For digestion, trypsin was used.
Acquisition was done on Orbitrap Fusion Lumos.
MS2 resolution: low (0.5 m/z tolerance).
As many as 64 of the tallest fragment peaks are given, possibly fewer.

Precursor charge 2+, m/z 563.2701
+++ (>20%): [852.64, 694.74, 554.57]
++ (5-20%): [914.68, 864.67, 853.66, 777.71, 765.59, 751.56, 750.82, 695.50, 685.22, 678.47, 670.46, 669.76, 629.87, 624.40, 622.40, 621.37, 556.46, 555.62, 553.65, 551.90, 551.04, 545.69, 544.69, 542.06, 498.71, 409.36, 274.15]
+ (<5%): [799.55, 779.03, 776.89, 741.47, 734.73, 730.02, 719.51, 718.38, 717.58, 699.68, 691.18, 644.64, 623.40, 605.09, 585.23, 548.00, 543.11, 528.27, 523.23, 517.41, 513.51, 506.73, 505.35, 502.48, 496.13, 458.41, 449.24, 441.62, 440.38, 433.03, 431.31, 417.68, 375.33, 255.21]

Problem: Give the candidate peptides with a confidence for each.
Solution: SWTENVFSR
Confidence: 90%

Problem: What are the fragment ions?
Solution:
* 409.36 = y3
* 751.56 = y6
* 852.64 = y7
* 274.15 = b2
* 375.33 = b3
* 717.58 = b6
* 864.67 = b7
* 554.57 = precursor-H2O^2
* 853.66 = y7 isotope

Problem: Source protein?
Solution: ATP-binding cassette transporter (SmABCG26, D8RL86), residues 17 to 25; number of other genes with the same peptide: 8.